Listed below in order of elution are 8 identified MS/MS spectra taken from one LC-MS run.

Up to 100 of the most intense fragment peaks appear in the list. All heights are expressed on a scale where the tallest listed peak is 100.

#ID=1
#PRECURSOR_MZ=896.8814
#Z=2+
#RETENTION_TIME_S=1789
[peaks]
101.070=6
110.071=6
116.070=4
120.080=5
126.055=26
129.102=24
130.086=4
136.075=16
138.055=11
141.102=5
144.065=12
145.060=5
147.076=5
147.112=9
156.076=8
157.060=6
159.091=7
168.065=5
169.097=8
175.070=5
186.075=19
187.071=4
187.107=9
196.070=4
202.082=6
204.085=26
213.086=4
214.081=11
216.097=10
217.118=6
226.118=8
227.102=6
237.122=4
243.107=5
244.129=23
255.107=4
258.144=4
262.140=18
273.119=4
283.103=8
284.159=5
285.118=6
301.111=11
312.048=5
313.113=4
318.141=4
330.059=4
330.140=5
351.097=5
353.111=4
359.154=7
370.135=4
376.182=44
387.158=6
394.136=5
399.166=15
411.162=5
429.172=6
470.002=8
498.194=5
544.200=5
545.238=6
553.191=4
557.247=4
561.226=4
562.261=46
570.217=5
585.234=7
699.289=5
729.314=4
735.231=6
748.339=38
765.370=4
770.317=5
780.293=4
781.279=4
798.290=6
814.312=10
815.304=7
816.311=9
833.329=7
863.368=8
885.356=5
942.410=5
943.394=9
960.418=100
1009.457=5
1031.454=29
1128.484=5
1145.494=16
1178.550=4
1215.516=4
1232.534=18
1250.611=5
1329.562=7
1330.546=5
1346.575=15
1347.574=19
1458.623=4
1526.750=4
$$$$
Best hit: GSSSQNSNAPDWWNDK, 0.99
Mods: none; Calculated monoisotopic mass: 1791.7449 Da; Share of listed intensity explained: 64%; Cleavages seen: 12 of 15
Identified fragments:
| m/z | ion |
|---|---|
| 101.070 | Imm-Q |
| 129.102 | y1-H2O |
| 130.086 | y1-NH3 |
| 141.102 | int(AP-CO) |
| 145.060 | b2 |
| 147.076 | int(SS-CO) |
| 147.112 | y1 |
| 157.060 | int(SS-H2O) |
| 159.091 | Imm-W |
| 169.097 | int(AP) |
| 175.070 | int(SS) |
| 202.082 | int(NS) |
| 213.086 | int(PD) |
| 214.081 | b3-H2O |
| 216.097 | int(SQ) |
| 243.107 | int(QN) |
| 244.129 | y2-H2O |
| 255.107 | int(SNA-H2O) |
| 262.140 | y2 |
| 273.119 | int(SNA) |
| 301.111 | b4-H2O |
| 330.140 | int(SQN) |
| 359.154 | y3-NH3 |
| 376.182 | y3 |
| 387.158 | int(NSNA) |
| 399.166 | int(PDW) |
| 429.172 | b5-H2O |
| 544.200 | b6-NH3 |
| 545.238 | y4-NH3 |
| 561.226 | b6 |
| 562.261 | y4 |
| 699.289 | int(PDWWN) |
| 729.314 | y12-NH3²⁺ |
| 748.339 | y5 |
| 814.312 | int(PDWWND) |
| 816.311 | b9-NH3 |
| 833.329 | b9 |
| 863.368 | y6 |
| 942.410 | y7-H2O |
| 943.394 | y7-NH3 |
| 960.418 | y7 |
| 1031.454 | y8 |
| 1128.484 | y9-NH3 |
| 1145.494 | y9 |
| 1215.516 | y10-NH3 |
| 1232.534 | y10 |
| 1346.575 | y11 |
| 1347.574 | y11 M+1 |

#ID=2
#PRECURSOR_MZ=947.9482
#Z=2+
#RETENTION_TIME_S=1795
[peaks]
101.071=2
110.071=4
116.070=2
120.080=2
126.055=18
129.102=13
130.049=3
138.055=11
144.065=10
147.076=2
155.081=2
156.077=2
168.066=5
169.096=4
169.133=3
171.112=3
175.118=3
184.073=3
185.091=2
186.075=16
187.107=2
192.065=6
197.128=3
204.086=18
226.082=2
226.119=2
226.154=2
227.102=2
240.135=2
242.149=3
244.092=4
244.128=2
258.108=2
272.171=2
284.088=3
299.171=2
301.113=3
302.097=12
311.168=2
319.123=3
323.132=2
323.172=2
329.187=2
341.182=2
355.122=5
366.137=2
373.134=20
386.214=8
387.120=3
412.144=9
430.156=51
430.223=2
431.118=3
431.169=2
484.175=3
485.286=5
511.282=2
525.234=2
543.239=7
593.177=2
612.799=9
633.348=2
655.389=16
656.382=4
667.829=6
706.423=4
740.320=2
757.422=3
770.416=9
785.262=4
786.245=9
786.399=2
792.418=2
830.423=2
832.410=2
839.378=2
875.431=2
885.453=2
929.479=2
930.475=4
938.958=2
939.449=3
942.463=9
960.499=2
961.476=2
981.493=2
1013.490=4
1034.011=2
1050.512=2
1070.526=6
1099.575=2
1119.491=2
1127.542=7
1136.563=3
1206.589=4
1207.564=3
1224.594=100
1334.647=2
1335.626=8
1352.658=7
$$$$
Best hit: (+42.01)-SGDAGLQPGGAGDDGIVGGPR, 0.99
Mods: acetylation on the N-terminus; Calculated monoisotopic mass: 1893.8817 Da; Share of listed intensity explained: 60%; Cleavages seen: 18 of 20
Identified fragments:
| m/z | ion |
|---|---|
| 101.071 | Imm-Q |
| 130.049 | b1 |
| 155.081 | int(PG) |
| 171.112 | int(GL) |
| 175.118 | y1 |
| 226.119 | int(QP) |
| 242.149 | int(LQ) |
| 244.092 | int(GDA) |
| 272.171 | y2 |
| 284.088 | b3-H2O |
| 299.171 | int(GLQ) |
| 301.113 | int(GDAG) |
| 302.097 | b3 |
| 311.168 | int(VGGP) |
| 329.187 | y3 |
| 355.122 | b4-H2O |
| 373.134 | b4 |
| 386.214 | y4 |
| 412.144 | b5-H2O |
| 430.156 | b5 |
| 485.286 | y5 |
| 525.234 | b6-H2O |
| 543.239 | b6 |
| 612.799 | y14²⁺ |
| 655.389 | y7 |
| 667.829 | y15-H2O²⁺ |
| 770.416 | y8 |
| 885.453 | y9 |
| 942.463 | y10 |
| 1013.490 | y11 |
| 1070.526 | y12 |
| 1127.542 | y13 |
| 1206.589 | y14-H2O |
| 1207.564 | y14-NH3 |
| 1224.594 | y14 |
| 1334.647 | y15-H2O |
| 1335.626 | y15-NH3 |
| 1352.658 | y15 |

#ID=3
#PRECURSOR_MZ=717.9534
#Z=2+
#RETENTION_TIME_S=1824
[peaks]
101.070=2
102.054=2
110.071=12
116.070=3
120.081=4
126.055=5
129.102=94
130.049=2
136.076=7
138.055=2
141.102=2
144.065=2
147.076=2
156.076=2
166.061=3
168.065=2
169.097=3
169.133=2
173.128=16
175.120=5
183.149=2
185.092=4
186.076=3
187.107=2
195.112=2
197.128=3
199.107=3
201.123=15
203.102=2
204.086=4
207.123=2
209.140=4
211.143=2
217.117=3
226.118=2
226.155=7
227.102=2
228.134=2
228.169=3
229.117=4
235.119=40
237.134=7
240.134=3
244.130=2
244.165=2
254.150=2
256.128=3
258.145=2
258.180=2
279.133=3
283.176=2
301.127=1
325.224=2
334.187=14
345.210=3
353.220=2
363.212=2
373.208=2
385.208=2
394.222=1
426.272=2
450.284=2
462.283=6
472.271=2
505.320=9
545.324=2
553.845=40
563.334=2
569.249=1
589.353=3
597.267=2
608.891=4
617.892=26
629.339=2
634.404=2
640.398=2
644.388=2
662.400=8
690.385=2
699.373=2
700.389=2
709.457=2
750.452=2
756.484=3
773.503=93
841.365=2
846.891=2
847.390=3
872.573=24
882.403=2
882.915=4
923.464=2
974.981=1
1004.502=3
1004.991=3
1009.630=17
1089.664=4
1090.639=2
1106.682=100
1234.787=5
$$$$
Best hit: TVKPHVPLIKFR, 0.99
Mods: none; Calculated monoisotopic mass: 1433.8871 Da; Share of listed intensity explained: 67%; Cleavages seen: 7 of 11
Identified fragments:
| m/z | ion |
|---|---|
| 110.071 | Imm-H |
| 120.081 | Imm-F |
| 169.133 | int(VP-CO) |
| 173.128 | a2 |
| 175.120 | y1 |
| 183.149 | int(PL-CO) |
| 197.128 | int(VP) |
| 201.123 | b2 |
| 207.123 | int(PH-CO) |
| 209.140 | int(HV-CO) |
| 211.143 | int(PL) |
| 226.155 | int(KP) |
| 228.169 | int(VK) |
| 235.119 | int(PH) |
| 237.134 | int(HV) |
| 325.224 | int(VKP) |
| 334.187 | int(PHV) |
| 363.212 | int(KPH) |
| 426.272 | b4 |
| 450.284 | y3 |
| 462.283 | int(VKPH) |
| 505.320 | y8²⁺ |
| 545.324 | b5-H2O |
| 553.845 | y9²⁺ |
| 563.334 | b5 |
| 617.892 | y10²⁺ |
| 634.404 | a6 |
| 644.388 | b6-H2O |
| 662.400 | b6 |
| 756.484 | y6-NH3 |
| 773.503 | y6 |
| 872.573 | y7 |
| 1009.630 | y8 |
| 1089.664 | y9-NH3 |
| 1106.682 | y9 |
| 1234.787 | y10 |

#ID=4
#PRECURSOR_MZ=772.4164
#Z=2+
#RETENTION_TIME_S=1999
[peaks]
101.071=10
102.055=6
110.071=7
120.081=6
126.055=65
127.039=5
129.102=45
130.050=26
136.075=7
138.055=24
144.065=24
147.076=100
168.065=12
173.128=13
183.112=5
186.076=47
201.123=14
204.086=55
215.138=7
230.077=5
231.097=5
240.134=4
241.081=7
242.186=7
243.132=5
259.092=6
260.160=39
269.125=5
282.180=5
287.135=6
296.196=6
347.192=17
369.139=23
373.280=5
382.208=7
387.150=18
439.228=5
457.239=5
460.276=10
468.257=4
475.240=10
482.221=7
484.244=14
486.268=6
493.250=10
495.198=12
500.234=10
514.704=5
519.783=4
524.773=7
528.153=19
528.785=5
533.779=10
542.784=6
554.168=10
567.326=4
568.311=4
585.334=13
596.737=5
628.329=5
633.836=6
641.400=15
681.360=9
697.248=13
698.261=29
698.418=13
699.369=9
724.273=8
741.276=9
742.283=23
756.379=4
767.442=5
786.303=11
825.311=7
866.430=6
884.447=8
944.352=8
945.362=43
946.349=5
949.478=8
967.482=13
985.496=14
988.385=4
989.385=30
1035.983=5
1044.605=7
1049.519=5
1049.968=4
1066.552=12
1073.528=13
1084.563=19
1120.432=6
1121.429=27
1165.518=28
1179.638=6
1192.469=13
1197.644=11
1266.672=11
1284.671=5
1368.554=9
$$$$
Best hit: EEQLKAGQTVISLQ, 0.99
Mods: none; Calculated monoisotopic mass: 1542.8253 Da; Share of listed intensity explained: 36%; Cleavages seen: 11 of 13
Identified fragments:
| m/z | ion |
|---|---|
| 101.071 | Imm-Q |
| 102.055 | a1 |
| 130.050 | y1-NH3 |
| 147.076 | y1 |
| 231.097 | a2 |
| 241.081 | b2-H2O |
| 243.132 | y2-NH3 |
| 259.092 | b2 |
| 260.160 | y2 |
| 269.125 | int(GQT-H2O) |
| 287.135 | int(GQT) |
| 347.192 | y3 |
| 369.139 | b3-H2O |
| 387.150 | b3 |
| 460.276 | y4 |
| 482.221 | b4-H2O |
| 484.244 | b9-H2O²⁺ |
| 493.250 | b9²⁺ |
| 500.234 | b4 |
| 533.779 | b10-H2O²⁺ |
| 542.784 | b10²⁺ |
| 628.329 | b5 |
| 633.836 | b12-H2O²⁺ |
| 681.360 | b6-H2O |
| 699.369 | b6 |
| 866.430 | b8-H2O |
| 884.447 | b8 |
| 967.482 | b9-H2O |
| 985.496 | b9 |
| 1044.605 | y10 |
| 1066.552 | b10-H2O |
| 1084.563 | b10 |
| 1179.638 | b11-H2O |
| 1197.644 | b11 |
| 1266.672 | b12-H2O |
| 1284.671 | b12 |

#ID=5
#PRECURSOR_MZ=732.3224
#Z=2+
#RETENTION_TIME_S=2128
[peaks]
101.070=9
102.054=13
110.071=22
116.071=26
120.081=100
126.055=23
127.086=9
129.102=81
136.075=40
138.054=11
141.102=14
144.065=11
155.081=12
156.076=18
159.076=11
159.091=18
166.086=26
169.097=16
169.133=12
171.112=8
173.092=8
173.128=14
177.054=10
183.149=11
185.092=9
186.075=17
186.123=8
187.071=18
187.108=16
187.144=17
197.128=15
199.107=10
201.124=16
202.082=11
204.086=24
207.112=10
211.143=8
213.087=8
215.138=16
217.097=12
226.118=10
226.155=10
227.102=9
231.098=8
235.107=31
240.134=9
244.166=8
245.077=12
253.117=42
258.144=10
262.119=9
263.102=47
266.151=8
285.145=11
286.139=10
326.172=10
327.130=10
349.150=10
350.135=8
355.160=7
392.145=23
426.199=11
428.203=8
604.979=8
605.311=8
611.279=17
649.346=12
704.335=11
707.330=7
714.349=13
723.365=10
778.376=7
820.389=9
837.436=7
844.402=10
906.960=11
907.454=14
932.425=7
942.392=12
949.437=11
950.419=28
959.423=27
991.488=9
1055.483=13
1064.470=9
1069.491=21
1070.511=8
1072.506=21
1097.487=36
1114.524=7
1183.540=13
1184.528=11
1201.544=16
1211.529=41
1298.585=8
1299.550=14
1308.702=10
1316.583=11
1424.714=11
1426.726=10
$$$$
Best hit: FDEIDRSSFNSF, 0.99
Mods: none; Calculated monoisotopic mass: 1462.6365 Da; Share of listed intensity explained: 37%; Cleavages seen: 9 of 11
Identified fragments:
| m/z | ion |
|---|---|
| 102.054 | Imm-E |
| 120.081 | Imm-F |
| 166.086 | y1 |
| 235.107 | a2 |
| 253.117 | y2 |
| 263.102 | b2 |
| 349.150 | y3-H2O |
| 350.135 | y3-NH3 |
| 392.145 | b3 |
| 844.402 | y7 |
| 942.392 | y8-NH3 |
| 950.419 | b8 |
| 959.423 | y8 |
| 1055.483 | y9-NH3 |
| 1069.491 | a9 |
| 1072.506 | y9 |
| 1097.487 | b9 |
| 1183.540 | y10-H2O |
| 1184.528 | y10-NH3 |
| 1201.544 | y10 |
| 1211.529 | b10 |
| 1299.550 | y11-NH3 |
| 1316.583 | y11 |

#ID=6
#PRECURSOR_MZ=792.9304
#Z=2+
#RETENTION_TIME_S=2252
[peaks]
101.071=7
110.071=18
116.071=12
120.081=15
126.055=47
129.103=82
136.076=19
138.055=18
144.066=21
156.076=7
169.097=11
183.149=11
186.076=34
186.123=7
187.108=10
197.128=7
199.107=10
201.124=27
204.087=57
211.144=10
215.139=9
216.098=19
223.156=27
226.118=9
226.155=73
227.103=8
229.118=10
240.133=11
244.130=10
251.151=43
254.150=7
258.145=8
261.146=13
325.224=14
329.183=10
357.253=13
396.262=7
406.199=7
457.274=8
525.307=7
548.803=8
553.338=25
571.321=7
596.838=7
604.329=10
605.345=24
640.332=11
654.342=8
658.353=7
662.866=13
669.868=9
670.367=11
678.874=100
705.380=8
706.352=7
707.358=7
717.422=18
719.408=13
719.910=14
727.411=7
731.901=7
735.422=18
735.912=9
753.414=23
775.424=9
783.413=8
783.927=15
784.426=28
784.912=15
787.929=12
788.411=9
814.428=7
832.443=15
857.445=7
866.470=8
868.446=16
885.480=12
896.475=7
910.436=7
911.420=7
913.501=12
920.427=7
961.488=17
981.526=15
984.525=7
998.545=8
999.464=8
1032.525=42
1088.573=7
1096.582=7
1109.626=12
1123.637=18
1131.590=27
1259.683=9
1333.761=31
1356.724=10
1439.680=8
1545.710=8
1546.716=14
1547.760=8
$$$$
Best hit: DLPKVAEDLKSQLE, 0.99
Mods: none; Calculated monoisotopic mass: 1583.8407 Da; Share of listed intensity explained: 37%; Cleavages seen: 12 of 13
Identified fragments:
| m/z | ion |
|---|---|
| 101.071 | Imm-Q |
| 201.124 | a2 |
| 229.118 | b2 |
| 261.146 | y2 |
| 325.224 | int(PKV) |
| 329.183 | int(SQL) |
| 396.262 | int(PKVA) |
| 525.307 | int(PKVAE) |
| 553.338 | b5 |
| 604.329 | y5 |
| 640.332 | int(PKVAED) |
| 654.342 | b12-NH3²⁺ |
| 662.866 | b12²⁺ |
| 669.868 | y12-H2O²⁺ |
| 670.367 | y12-NH3²⁺ |
| 678.874 | y12²⁺ |
| 717.422 | y6 |
| 719.408 | b13²⁺ |
| 719.910 | b13²⁺ M+1 |
| 735.422 | y13²⁺ |
| 753.414 | b7 |
| 783.927 | precursor-H2O²⁺ |
| 784.426 | precursor-NH3²⁺ |
| 814.428 | y7-H2O |
| 832.443 | y7 |
| 868.446 | b8 |
| 961.488 | y8 |
| 981.526 | b9 |
| 1032.525 | y9 |
| 1109.626 | b10 |
| 1131.590 | y10 |
| 1259.683 | y11 |
| 1356.724 | y12 |

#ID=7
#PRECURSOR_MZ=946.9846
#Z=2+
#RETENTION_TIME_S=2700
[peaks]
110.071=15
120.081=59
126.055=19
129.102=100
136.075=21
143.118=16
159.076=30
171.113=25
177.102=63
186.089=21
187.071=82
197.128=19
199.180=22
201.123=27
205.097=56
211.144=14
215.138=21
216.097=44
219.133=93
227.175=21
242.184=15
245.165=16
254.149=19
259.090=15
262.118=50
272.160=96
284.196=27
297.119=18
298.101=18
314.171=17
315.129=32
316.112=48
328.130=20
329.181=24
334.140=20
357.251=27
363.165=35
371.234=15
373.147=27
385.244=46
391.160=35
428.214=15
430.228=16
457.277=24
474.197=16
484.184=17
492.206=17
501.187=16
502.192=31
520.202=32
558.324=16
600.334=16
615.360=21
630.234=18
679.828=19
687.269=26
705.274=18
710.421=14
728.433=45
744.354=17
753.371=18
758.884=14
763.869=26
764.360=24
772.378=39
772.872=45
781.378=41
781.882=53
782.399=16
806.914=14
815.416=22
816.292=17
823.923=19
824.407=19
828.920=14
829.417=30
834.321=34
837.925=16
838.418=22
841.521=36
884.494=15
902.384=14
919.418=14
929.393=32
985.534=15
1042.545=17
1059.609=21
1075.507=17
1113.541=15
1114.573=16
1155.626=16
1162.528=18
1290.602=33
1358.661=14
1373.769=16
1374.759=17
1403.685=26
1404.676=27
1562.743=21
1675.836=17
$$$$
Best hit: GFGEEGQELKSQLTGLLS, 0.99
Mods: none; Calculated monoisotopic mass: 1891.9527 Da; Share of listed intensity explained: 53%; Cleavages seen: 12 of 17
Identified fragments:
| m/z | ion |
|---|---|
| 120.081 | Imm-F |
| 177.102 | a2 |
| 201.123 | y2-H2O |
| 205.097 | b2 |
| 219.133 | y2 |
| 254.149 | int(LTG-H2O) |
| 262.118 | b3 |
| 272.160 | int(LTG) |
| 284.196 | int(GLL) |
| 297.119 | int(EGQ-H2O) |
| 298.101 | int(GEE-H2O) |
| 315.129 | int(EGQ) |
| 316.112 | int(GEE) |
| 329.181 | int(SQL) |
| 334.140 | int(FGE) |
| 363.165 | a4 |
| 371.234 | y4-H2O |
| 373.147 | b4-H2O |
| 385.244 | int(LTGL) |
| 391.160 | b4 |
| 428.214 | int(GQEL) |
| 430.228 | int(SQLT) |
| 457.277 | int(LKSQ) |
| 492.206 | a5 |
| 502.192 | b5-H2O |
| 520.202 | b5 |
| 687.269 | b7-H2O |
| 705.274 | b7 |
| 744.354 | b14-NH3²⁺ |
| 772.378 | b15-H2O²⁺ |
| 772.872 | b15-NH3²⁺ |
| 781.378 | b15²⁺ |
| 781.882 | b15²⁺ M+1 |
| 828.920 | b16-H2O²⁺ |
| 829.417 | b16-NH3²⁺ |
| 834.321 | b8 |
| 837.925 | b16²⁺ |
| 929.393 | b9-H2O |
| 1075.507 | b10 |
| 1162.528 | b11 |
| 1290.602 | b12 |
| 1373.769 | y13 |
| 1403.685 | b13 |

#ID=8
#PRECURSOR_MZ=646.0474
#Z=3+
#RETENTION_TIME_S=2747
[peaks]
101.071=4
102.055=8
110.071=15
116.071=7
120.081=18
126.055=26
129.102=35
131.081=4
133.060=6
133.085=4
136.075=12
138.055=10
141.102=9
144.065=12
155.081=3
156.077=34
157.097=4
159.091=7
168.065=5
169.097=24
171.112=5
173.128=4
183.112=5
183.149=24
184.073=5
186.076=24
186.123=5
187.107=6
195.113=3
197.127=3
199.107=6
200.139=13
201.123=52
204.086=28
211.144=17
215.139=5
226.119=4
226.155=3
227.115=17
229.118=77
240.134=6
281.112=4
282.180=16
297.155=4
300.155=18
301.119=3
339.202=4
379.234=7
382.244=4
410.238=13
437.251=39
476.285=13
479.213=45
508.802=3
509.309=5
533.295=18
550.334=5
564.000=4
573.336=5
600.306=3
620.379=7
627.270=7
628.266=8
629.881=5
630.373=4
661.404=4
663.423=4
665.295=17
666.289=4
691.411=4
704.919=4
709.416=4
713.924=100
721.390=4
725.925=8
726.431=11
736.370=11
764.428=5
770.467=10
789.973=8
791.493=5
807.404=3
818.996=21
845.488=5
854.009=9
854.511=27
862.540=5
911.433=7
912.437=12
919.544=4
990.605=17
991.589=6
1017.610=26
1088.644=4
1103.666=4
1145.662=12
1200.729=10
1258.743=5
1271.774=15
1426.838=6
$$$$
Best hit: VEAPLPALGAPEKLIPIAH, 0.99
Mods: none; Calculated monoisotopic mass: 1935.1193 Da; Share of listed intensity explained: 52%; Cleavages seen: 13 of 18
Identified fragments:
| m/z | ion |
|---|---|
| 102.055 | Imm-E |
| 110.071 | Imm-H |
| 141.102 | int(AP-CO) |
| 156.077 | y1 |
| 169.097 | int(AP) |
| 171.112 | int(LG) |
| 183.149 | int(PL-CO) |
| 201.123 | a2 |
| 211.144 | int(PL) |
| 226.119 | int(GAP) |
| 227.115 | y2 |
| 229.118 | b2 |
| 282.180 | int(APL) |
| 300.155 | b3 |
| 339.202 | int(PALG) |
| 379.234 | int(APLP) |
| 410.238 | int(PALGA) |
| 437.251 | y4 |
| 509.309 | y9²⁺ |
| 550.334 | y5 |
| 573.336 | y11²⁺ |
| 629.881 | y12²⁺ |
| 663.423 | y6 |
| 704.919 | y14-H2O²⁺ |
| 713.924 | y14²⁺ |
| 770.467 | y15²⁺ |
| 789.973 | b16-H2O²⁺ |
| 818.996 | y16²⁺ |
| 854.511 | y17²⁺ |
| 1017.610 | y9 |
| 1088.644 | y10 |
| 1145.662 | y11 |
| 1258.743 | y12 |
| 1426.838 | y14 |

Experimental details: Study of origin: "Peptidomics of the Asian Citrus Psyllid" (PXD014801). The sample analysed here came from Diaphorina citri. No protease was added before measurement. Which instrument? Orbitrap Fusion Lumos.